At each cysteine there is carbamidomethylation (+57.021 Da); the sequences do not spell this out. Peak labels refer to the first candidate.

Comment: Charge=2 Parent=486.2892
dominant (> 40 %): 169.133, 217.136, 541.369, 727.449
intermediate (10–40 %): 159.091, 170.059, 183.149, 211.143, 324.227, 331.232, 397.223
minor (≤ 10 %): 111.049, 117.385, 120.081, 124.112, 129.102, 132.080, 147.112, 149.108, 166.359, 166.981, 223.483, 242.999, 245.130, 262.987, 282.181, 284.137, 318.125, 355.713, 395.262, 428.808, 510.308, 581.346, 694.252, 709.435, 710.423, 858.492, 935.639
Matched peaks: y1 at 147.112, y3 at 331.232, y5 at 541.369, y6 at 727.449, y7 at 858.492, b2 at 245.130, y1-H2O at 129.102, y6-NH3 at 710.423, y6-NH3++ at 355.713, a2 at 217.136, internal PI-CO at 183.149, internal PI at 211.143, internal WP at 284.137, internal MW at 318.125, internal PII at 324.227, internal PIIA at 395.262, internal WPI at 397.223, internal WPII at 510.308, imm(W) at 159.091
Rank 1: IMWPIIAK
Confidence: 0.99
Precursor error: -3.6 ppm
Intensity explained: 65%
Taxon: Homo sapiens
Measured neutral mass: 970.564 Da
Order taken from the database: P4-I5, I6-A7

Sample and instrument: The sample under study is from Homo sapiens. Ion dissociation was performed by HCD.